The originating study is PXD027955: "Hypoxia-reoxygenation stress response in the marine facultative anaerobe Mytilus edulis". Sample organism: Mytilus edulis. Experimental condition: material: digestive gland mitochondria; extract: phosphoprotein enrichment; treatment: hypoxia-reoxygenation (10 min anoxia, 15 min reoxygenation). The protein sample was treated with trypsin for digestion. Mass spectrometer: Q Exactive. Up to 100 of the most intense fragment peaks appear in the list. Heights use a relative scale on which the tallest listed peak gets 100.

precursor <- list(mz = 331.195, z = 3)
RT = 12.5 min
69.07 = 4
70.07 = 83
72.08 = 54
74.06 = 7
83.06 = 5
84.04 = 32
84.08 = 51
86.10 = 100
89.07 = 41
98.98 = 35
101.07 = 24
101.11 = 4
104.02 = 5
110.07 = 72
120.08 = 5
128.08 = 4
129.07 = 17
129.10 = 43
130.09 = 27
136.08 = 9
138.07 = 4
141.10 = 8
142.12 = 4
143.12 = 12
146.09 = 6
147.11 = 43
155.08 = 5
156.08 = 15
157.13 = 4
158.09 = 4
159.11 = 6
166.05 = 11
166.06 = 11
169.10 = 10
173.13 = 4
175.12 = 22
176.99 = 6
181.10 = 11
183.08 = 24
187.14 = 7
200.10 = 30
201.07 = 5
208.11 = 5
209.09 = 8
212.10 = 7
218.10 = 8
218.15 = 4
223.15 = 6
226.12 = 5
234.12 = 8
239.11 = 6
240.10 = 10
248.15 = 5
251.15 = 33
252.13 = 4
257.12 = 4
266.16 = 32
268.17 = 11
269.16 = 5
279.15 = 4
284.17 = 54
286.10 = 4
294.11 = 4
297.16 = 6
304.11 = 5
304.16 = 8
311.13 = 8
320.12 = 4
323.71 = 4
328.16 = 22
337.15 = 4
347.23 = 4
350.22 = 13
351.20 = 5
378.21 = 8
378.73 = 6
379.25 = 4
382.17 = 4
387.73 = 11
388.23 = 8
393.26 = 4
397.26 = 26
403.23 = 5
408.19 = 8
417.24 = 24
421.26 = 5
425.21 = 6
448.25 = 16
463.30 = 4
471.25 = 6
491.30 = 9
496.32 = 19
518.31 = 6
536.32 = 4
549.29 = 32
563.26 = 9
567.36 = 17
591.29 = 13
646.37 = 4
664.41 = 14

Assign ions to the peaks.
Imm-L/I 86.10, Imm-P 70.07, Imm-H 110.07, Imm-V 72.08, y2 284.17, Imm-K-NH3 84.08, y1-H2O 129.10, y1 147.11, int. IH 251.15, y2-H2O 266.16, Imm-Q-NH3 84.04, b2 200.10, y1-NH3 130.09, y3 397.26, Imm-Q 101.07, b2-NH3 183.08, b3 328.16, y4 496.32, y5 567.36, y6 664.41, int. VIH 350.22, int. PAV 268.17, int. PA 169.10, int. PA-CO 141.10, b4-NH3 408.19, y7-NH3 2+ 388.23, b3-NH3 311.13, y1 2+ 74.06, int. IH-CO 223.15, int. QPA 297.16, b4 425.21, int. PAVIH 518.31, int. AVIH 421.26, int. QP 226.12, Imm-K 101.11, int. QQ 257.12

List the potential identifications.
AQQPAVIHK (prob. 99%)

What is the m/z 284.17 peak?
m/z: 284.17 | Ion: y2 | Description: the last 2 residues (HK), charge 1+

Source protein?
RALA (MEDL_5912, A0A8S3Q2M6), residues 41 to 49.

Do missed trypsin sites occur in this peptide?
Zero.